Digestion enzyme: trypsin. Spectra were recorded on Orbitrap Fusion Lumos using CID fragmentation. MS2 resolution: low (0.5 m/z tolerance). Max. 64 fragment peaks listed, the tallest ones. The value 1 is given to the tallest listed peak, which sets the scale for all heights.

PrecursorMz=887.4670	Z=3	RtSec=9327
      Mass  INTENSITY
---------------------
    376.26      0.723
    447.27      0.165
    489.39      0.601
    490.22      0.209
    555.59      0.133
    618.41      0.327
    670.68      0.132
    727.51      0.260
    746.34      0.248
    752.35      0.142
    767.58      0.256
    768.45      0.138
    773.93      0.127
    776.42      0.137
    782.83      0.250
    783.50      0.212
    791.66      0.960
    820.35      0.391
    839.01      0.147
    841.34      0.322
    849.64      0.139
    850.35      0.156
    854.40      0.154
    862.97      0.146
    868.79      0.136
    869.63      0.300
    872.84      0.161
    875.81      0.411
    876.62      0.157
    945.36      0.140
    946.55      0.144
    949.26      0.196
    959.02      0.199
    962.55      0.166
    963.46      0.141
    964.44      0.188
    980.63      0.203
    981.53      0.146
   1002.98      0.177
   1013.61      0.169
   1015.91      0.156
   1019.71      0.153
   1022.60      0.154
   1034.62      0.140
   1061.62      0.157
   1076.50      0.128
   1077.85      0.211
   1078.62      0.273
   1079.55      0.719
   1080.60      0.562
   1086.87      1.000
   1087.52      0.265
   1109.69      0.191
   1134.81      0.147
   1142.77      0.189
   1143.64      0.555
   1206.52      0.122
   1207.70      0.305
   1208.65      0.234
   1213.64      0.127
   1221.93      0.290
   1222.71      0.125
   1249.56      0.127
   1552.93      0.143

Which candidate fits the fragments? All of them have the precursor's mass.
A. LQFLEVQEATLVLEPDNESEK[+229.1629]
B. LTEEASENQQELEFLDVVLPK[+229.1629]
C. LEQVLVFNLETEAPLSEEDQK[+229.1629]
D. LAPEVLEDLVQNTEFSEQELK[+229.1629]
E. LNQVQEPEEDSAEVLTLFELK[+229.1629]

D fits best. Counting the matched b and y ions gives 3 for A, 2 for B, 3 for C, 18 for D and 4 for E.

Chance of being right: 0.99
Peaks accounted for: 376.26 -> y1, 489.39 -> y2, 490.22 -> y2 13C, 555.59 -> y7++, 618.41 -> y3, 727.51 -> y10++, 746.34 -> y4, 752.35 -> b7, 767.58 -> b14-H2O++, 776.42 -> b14++, 791.66 -> y11++, 841.34 -> y12++, 875.81 -> y5, 876.62 -> y5 13C, 949.26 -> b17-H2O++, 962.55 -> y6, 980.63 -> b9, 981.53 -> b9 13C, 1019.71 -> y15++, 1061.62 -> b10-H2O, 1076.50 -> y16++, 1079.55 -> b10, 1080.60 -> b10 13C, 1086.87 -> b19++, 1109.69 -> y7, 1207.70 -> b11, 1208.65 -> b11 13C